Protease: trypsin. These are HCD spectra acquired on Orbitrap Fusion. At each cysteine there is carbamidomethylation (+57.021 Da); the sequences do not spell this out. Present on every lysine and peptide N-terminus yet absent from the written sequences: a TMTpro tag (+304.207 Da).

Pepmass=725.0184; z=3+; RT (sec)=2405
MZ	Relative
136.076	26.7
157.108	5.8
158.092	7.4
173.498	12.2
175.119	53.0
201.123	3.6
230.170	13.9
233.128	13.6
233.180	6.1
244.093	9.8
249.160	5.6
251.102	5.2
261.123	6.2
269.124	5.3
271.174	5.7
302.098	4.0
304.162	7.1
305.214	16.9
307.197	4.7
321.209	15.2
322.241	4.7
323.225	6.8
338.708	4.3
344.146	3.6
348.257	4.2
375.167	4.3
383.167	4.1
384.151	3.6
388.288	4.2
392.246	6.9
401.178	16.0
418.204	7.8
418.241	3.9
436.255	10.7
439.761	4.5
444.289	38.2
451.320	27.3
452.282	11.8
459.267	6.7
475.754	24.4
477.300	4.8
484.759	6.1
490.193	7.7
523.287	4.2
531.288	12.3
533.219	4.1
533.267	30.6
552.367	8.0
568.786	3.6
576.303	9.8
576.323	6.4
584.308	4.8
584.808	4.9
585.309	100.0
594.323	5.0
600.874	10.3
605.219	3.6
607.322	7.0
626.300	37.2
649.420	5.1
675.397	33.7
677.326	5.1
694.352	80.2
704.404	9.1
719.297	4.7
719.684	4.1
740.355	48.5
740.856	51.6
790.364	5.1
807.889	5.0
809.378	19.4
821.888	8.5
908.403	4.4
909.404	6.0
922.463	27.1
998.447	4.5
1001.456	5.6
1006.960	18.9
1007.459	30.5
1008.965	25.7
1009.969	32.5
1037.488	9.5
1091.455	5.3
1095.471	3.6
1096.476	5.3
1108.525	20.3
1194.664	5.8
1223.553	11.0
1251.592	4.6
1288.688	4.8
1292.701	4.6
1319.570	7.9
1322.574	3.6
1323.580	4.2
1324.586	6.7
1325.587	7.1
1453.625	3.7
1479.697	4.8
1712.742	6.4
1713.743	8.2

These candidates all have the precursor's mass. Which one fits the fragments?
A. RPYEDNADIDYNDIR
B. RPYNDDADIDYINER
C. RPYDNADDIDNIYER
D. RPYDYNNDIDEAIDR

Option B. Totals of matched b and y ions: 3 for A, 20 for B, 14 for C and 2 for D.

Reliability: almost certain
Ion assignments: 175.119: y1, 304.162: y2, 418.204: y3, 531.288: y4, 694.352: y5, 809.378: y6, 922.463: y7, 1037.488: y8, 1108.525: y9, 1223.553: y10, 1712.742: y14, 418.241: b4(2+), 475.754: b5(2+), 533.267: b6(2+), 568.786: b7(2+), 1251.592: b8, 626.300: b8(2+), 1479.697: b10, 740.355: b10(2+), 821.888: b11(2+), 157.108: y1-H2O, 158.092: y1-NH3, 401.178: y3-NH3, 677.326: y5-NH3, 271.174: b2-NH3(2+), 704.404: b3-NH3, 302.098: internal DDA, 344.146: internal DID, 375.167: internal PYN, 490.193: internal PYND, 605.219: internal PYNDD, 136.076: imm(Y), 305.214: tag ion, 740.856: b10(2+) M+1, 1713.743: y14 M+1